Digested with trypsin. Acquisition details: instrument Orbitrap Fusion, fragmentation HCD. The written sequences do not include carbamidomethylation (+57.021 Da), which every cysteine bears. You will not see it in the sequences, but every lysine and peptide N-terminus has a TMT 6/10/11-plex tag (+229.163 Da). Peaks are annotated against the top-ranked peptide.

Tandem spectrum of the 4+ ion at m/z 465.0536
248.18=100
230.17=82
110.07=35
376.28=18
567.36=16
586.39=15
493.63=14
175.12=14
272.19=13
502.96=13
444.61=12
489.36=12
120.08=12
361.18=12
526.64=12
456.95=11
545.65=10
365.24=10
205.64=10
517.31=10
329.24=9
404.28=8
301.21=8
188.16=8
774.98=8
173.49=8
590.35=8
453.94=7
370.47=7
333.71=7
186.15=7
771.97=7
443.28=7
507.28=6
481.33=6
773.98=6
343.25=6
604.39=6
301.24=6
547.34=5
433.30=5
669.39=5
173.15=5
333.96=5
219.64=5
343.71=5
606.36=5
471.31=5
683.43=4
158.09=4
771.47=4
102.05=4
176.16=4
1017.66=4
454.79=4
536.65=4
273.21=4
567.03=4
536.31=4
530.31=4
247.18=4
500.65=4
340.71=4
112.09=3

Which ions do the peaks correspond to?
tag ion (230.17) | y1 (376.28) | y6²⁺ (586.39) | y2 (489.36) | b8³⁺ (456.95) | b1 (329.24) | b2 (443.28) | y4²⁺ (481.33) | y3 (604.39) | a1 (301.24) | b4-NH3 (669.39) | b4²⁺ (343.71) | b3 (530.31) | imm(R-NH3) (112.09)

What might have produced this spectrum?
- VNSRPIKDLK (near certain)

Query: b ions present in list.
b1, b2, b3, b4 and b8.

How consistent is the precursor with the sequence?
Calculated m/z 465.0527 implies an error of +2.0 ppm.